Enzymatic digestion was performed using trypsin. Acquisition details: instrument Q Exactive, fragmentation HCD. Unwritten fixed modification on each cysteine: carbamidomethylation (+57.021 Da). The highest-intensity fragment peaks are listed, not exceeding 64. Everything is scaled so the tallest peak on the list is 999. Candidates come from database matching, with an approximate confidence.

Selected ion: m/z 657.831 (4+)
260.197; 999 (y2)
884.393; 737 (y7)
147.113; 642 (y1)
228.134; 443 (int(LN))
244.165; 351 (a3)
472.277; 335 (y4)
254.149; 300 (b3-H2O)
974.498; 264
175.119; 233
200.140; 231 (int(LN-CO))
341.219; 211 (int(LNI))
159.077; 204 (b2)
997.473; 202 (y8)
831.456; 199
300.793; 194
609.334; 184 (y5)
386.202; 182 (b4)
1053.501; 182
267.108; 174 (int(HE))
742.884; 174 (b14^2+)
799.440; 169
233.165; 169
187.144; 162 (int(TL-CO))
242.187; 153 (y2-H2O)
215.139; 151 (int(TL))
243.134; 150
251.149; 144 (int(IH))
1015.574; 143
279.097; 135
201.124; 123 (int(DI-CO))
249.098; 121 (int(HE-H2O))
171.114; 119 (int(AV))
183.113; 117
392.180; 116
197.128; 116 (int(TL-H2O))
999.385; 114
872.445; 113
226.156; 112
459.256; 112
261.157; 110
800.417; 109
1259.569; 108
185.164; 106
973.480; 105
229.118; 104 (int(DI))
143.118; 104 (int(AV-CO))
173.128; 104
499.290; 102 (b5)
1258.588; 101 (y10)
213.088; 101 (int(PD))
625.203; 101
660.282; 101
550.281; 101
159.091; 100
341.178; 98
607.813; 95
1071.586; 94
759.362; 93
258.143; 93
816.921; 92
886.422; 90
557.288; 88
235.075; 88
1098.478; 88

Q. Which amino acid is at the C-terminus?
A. It is lysine (K).

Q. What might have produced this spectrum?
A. GTLNIIHGQHEAVNFICDHPDIK
Match probability: 99%

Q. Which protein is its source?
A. Methylmalonate-semialdehyde/malonate-semialdehyde dehydrogenase [acylating], mitochondrial (Aldh6a1, Q02253), residues 233 to 255.

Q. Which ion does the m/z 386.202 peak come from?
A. Ion b4 is the peak at m/z 386.202: the first 4 residues (GTLN), charge 1+.

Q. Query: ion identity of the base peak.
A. m/z 260.197 = y2; the last 2 residues (IK), charge 1+.

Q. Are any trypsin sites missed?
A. Missed sites: 0.